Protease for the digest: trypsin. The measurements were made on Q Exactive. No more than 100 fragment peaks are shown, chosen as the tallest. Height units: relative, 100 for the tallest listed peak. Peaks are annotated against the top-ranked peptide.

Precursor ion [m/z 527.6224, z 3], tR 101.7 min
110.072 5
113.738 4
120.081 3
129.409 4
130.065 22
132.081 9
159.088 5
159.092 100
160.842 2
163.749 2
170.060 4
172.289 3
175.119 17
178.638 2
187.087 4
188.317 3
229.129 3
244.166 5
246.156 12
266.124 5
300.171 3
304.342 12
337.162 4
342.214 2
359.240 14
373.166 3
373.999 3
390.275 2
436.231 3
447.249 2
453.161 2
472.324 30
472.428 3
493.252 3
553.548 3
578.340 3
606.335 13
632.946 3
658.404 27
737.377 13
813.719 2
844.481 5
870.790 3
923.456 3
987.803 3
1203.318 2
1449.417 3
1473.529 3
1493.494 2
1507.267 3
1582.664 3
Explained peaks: {"175.119": "y1 +R", "246.156": "y2 +A", "359.240": "y3 +L", "472.324": "y4 +L", "658.404": "y5 +W", "844.481": "y6 +W", "266.124": "b3 +GAH", "337.162": "b4 +A", "436.231": "b5 +V", "493.252": "b6 +G", "606.335": "b7 +L", "737.377": "b8 +M", "923.456": "b9 +W", "229.129": "y2-NH3", "342.214": "y3-NH3", "578.340": "a7", "300.171": "int. WL", "373.166": "int. WW", "110.072": "immonium H", "159.092": "immonium W"}
Likeliest peptide: GAHAVGLMWWLLAR, almost certain
PTMs: none
Chemical formula: C75H113N21O15S
Theoretical neutral mass: 1579.8446 Da
Explained intensity: 68%
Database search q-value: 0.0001